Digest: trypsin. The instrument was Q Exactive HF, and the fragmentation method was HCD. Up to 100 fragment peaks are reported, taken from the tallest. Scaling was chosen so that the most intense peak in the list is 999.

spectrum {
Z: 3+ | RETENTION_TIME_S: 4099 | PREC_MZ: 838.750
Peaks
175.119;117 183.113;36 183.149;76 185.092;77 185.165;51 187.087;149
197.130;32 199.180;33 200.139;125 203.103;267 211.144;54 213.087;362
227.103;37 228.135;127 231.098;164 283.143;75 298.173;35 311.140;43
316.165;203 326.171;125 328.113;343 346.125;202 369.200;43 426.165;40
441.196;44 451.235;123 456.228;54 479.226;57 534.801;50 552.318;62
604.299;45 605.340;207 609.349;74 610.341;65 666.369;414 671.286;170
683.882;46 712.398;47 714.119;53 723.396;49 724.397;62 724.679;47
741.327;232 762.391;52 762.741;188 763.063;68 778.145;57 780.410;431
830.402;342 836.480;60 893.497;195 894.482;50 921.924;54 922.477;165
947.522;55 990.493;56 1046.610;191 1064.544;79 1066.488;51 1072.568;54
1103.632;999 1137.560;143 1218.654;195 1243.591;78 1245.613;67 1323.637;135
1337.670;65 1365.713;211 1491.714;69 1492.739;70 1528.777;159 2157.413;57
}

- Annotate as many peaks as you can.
  175.119 (y1 +R), 369.200 (y2 +H[Carbamidomethyl]), 456.228 (y3 +S), 666.369 (y5 +PI), 780.410 (y6 +N), 893.497 (y7 +I), 1103.632 (y9 +PL), 552.318 (y9^2), 1218.654 (y10 +D), 1365.713 (y11 +F), 1528.777 (y12 +Y), 922.477 (y15^2 +PAF), 231.098 (b2 +TE), 346.125 (b3 +D), 671.286 (b6 +PDL), 762.391 (y6-H2O), 213.087 (b2-H2O), 328.113 (b3-H2O), 203.103 (a2), 183.149 (int LP-CO), 200.139 (int IN-CO), 211.144 (int LP), 228.135 (int IN), 283.143 (int FY-CO), 298.173 (int PIS), 311.140 (int FY), 316.165 (int PAF), 326.171 (int PDL), 426.165 (int YFD), 441.196 (int DPDL), 479.226 (int PAFY), 741.327 (int PAFYFD)

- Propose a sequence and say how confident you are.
  TEDPDLPAFYFDPLINPISH[Carbamidomethyl]R
Match probability: 0.90
Competing matches: n/a

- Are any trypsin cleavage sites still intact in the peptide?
  None were missed.

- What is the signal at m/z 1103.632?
  m/z 1103.632 represents y9, namely the last 9 residues (PLINPISHR), charge 1+.